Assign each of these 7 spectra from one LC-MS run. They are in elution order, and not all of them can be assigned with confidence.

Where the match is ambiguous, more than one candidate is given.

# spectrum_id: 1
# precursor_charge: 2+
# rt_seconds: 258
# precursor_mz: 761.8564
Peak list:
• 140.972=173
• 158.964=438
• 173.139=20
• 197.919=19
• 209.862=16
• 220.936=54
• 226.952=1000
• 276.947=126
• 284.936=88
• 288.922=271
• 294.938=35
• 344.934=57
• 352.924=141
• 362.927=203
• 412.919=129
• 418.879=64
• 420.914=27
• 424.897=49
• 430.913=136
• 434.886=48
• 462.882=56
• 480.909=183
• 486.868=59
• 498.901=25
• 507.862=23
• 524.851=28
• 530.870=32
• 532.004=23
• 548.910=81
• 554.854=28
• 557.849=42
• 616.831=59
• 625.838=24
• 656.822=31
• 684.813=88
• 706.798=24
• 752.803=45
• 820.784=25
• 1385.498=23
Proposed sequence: none found

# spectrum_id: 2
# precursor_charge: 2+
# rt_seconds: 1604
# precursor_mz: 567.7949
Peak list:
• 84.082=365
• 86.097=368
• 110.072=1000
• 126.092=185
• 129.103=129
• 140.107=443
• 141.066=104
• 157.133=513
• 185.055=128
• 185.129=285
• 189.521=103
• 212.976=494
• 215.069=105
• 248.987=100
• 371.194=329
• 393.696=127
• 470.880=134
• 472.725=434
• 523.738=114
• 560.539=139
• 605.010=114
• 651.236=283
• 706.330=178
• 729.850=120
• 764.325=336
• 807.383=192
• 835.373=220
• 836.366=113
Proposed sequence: unassigned

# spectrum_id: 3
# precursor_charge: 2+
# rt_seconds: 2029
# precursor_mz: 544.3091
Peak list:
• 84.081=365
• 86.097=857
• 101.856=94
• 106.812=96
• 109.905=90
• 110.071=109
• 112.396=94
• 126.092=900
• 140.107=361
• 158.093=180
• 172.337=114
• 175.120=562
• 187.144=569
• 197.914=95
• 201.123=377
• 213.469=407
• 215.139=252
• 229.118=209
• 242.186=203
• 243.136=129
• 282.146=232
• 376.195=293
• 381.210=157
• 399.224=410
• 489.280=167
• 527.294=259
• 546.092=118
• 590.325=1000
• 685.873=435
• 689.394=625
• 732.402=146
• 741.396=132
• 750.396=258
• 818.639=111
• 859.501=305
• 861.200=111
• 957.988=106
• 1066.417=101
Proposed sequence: VEK[Acetyl]VTISNR [high, 95%]
Chemical formula: C46H82N14O16 | Share of listed intensity explained: 62% | Protein: Heat shock protein HSP 90-beta (Hsp90ab1, P11499) | Order not fixed by the main ion series: V1-E2, S7-N8
Interpreted peaks: {"y5": 590.325, "imm K(ac)-NH3": 126.092, "imm L/I": 86.097, "y6": 689.394, "int. TI-CO": 187.144, "y1": 175.120, "b3": 399.224, "a2": 201.123, "y7": 859.501, "y3": 376.195, "int. TI": 215.139, "b2": 229.118, "y1-NH3": 158.093, "y4": 489.280, "b3-H2O": 381.210}

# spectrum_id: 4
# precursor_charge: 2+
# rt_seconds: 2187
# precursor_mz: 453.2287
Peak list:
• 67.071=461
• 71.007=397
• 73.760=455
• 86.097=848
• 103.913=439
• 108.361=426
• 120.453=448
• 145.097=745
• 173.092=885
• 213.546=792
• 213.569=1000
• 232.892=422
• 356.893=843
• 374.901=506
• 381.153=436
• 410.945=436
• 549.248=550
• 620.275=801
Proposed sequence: TALAMGADR [moderate, 75%]
Interpreted peaks: {"b2": 173.092, "imm L/I": 86.097, "y6": 620.275, "a2": 145.097, "y5": 549.248}

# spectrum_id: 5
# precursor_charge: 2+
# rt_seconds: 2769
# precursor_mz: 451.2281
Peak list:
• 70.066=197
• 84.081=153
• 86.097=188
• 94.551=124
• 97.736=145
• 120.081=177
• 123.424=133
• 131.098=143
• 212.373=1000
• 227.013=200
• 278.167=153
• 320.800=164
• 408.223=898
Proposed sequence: unknown

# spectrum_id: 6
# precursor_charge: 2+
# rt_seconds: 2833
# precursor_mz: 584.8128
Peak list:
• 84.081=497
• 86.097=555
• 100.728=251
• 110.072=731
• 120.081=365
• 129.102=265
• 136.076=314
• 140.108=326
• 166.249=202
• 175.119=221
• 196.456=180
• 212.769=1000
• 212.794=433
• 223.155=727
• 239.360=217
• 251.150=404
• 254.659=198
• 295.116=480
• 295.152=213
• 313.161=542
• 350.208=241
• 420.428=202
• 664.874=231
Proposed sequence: not identified

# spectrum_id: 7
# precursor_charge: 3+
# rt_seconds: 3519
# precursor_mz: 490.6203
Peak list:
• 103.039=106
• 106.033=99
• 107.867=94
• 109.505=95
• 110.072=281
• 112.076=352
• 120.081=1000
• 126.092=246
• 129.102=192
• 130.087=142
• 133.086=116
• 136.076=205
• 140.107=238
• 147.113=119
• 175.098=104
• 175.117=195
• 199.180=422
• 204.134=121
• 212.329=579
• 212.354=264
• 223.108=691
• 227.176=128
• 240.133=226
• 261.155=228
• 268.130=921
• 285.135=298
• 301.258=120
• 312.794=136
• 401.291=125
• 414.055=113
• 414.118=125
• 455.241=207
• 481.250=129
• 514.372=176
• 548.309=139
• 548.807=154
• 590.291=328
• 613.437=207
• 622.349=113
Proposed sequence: LIFHK[Acetyl]IQSSLGGK [moderate, 80%]
Interpreted peaks: {"imm F": 120.081, "a2": 199.180, "imm H": 110.072, "imm K(ac)-NH3": 126.092, "y3": 261.155, "int. FHK[Acetyl]": 455.241, "y1-H2O": 129.102, "b9++": 548.807, "y1-NH3": 130.087, "y6": 548.309, "b2": 227.176, "y2": 204.134, "y1": 147.113, "y11++": 622.349}

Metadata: Taxon: Mus musculus. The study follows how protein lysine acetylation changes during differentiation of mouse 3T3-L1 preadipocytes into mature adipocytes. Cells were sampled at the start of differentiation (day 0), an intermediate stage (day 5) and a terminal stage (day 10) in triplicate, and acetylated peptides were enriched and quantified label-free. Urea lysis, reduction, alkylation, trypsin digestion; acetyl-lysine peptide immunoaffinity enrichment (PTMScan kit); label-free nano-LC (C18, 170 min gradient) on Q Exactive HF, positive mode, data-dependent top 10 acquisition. Sample details: strain: 3T3-L1; material: differentiating adipocyte cells; extract: acetyl-lysine peptide immunoaffinity enrichment. Cleaved with trypsin. The instrument used was Q Exactive HF.